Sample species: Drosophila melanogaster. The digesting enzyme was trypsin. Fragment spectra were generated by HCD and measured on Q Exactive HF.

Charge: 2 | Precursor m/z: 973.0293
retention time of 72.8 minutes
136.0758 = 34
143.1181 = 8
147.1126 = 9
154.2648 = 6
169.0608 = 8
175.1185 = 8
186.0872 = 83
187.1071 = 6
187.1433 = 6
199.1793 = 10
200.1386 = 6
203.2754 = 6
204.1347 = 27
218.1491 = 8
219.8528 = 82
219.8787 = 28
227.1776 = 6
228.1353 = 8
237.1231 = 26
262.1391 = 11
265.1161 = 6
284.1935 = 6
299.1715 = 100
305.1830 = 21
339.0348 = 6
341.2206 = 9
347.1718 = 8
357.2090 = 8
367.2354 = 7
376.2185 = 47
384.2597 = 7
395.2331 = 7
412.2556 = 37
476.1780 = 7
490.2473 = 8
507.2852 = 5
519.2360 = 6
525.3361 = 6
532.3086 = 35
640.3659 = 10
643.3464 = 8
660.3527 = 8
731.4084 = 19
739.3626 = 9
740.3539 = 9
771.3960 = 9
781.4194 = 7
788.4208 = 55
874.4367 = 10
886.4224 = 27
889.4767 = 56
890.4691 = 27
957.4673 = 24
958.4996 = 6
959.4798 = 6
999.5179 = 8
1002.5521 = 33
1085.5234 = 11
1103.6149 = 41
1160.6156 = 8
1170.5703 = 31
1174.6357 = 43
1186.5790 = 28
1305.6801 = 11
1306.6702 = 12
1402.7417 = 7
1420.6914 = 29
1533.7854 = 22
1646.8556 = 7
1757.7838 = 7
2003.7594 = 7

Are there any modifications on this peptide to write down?
None to report.

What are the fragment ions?
y1 at 147.1126, y2 at 204.1347, y3 at 305.1830, y4 at 376.2185, y6 at 532.3086, y8 at 731.4084, y9 at 788.4208, y10 at 889.4767, y11 at 1002.5521, y12 at 1103.6149, y13 at 1174.6357, y14 at 1305.6801, y15 at 1420.6914, y16 at 1533.7854, y17 at 1646.8556, b2 at 186.0872, b3 at 299.1715, b4 at 412.2556, b5 at 525.3361, b6 at 640.3659, b7 at 771.3960, y2-NH3 at 187.1071, y7-NH3 at 643.3464, b2-NH3 at 169.0608, b4-NH3 at 395.2331, a4 at 384.2597, int. NI-CO at 200.1386, int. NI at 228.1353, int. NII at 341.2206

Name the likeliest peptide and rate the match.
ANIILDMATLTGAQGVATGK - 0.99

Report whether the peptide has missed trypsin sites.
Zero missed sites.

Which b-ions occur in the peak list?
b2, b3, b4, b5, b6 and b7.